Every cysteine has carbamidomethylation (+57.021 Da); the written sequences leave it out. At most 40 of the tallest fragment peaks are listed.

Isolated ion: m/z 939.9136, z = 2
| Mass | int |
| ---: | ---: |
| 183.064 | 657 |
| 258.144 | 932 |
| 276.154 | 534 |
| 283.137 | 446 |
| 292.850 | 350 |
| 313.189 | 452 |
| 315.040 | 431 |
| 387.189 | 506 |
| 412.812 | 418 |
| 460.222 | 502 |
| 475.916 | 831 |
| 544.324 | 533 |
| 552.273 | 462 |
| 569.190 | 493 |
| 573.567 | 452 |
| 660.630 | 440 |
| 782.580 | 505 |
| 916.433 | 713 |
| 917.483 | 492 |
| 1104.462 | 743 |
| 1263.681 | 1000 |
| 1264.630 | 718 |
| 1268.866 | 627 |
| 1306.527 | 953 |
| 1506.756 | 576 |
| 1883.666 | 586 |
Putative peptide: LAQM[Oxidation]ISDHNDADFEEK
Conf.: fairly high, 90%
Chemical formula: C78H119N21O31S | Error: +1.3 ppm | Cleavages seen: 6 of 15 | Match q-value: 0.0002 | Protein match: Ubiquitin-associated protein 2-like (UBAP2L, Q14157) | Location: 38-53 | Protein's organism: Homo sapiens
Assigned peaks:
1306.527,y11
258.144,y2-H2O
1104.462,y9
276.154,y2
387.189,y3-H2O
460.222,b4
552.273,y4
313.189,b3

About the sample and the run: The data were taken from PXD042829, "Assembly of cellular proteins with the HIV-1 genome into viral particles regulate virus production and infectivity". This sample is of Homo sapiens origin. Conditions of this sample: strain: SupT1; material: Flag immunoprecipitate from cell lysate. The protein sample was treated with trypsin for digestion. The peptides were measured on Q Exactive. Fragment m/z values are singly charged equivalents where a charge could be assigned, and as recorded otherwise.